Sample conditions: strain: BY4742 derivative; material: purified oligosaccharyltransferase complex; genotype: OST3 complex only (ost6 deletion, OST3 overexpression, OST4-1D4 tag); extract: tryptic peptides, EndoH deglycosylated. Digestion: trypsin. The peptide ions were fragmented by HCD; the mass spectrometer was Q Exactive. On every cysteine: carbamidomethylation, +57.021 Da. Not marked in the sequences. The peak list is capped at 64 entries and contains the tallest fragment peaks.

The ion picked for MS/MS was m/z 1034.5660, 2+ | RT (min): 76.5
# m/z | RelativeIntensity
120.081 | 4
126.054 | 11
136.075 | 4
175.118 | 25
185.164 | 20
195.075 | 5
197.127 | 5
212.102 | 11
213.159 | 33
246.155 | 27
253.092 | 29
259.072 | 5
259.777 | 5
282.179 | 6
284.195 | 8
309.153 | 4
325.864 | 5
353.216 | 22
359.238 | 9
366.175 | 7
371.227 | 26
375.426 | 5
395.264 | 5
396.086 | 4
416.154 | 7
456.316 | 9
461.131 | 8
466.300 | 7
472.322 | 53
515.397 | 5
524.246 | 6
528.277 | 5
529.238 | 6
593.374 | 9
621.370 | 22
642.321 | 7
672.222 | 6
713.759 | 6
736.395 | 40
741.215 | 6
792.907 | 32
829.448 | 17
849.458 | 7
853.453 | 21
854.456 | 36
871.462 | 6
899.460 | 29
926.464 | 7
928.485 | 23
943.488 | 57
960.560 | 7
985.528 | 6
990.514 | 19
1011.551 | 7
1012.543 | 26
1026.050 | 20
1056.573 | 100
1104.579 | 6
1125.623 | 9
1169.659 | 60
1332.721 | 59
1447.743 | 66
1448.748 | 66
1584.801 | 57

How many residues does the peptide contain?
Its length is 18 residues.

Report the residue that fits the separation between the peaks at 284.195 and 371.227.
Gap: 87.032 | Match: serine (S) | Residue mass: 87.032

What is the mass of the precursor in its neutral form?
2067.117 Da, calculated as (m/z − 1.00728) × 2.

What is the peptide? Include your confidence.
VLASLHDYILNNQDLIAR 99%

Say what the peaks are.
* 136.075 = imm Y
* 175.118 = y1
* 185.164 = a2
* 213.159 = b2
* 246.155 = y2
* 253.092 = int HD
* 284.195 = b3
* 353.216 = b4-H2O
* 359.238 = y3
* 366.175 = int LHD
* 371.227 = b4
* 416.154 = int HDY
* 466.300 = b5-H2O
* 472.322 = y4
* 529.238 = int LHDY
* 593.374 = a6
* 621.370 = b6
* 736.395 = b7
* 792.907 = y13 2+
* 829.448 = y7
* 871.462 = a8
* 899.460 = b8
* 926.464 = y8-NH3
* 928.485 = y16 2+
* 943.488 = y8
* 1012.543 = b9
* 1026.050 = prec-NH3 2+
* 1056.573 = y9
* 1125.623 = b10
* 1169.659 = y10
* 1332.721 = y11
* 1447.743 = y12
* 1448.748 = y12 isotope
* 1584.801 = y13

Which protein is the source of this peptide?
Putative aldehyde dehydrogenase-like protein YHR039C (MSC7, P38694), residues 159 to 176.

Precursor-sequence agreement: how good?
The deviation from the calculated m/z of 1034.5629 is +3.0 ppm.

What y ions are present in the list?
y1, y2, y3, y4, y7, y8, y9, y10, y11, y12, y13 and y16.

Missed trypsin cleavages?
No missed cleavages.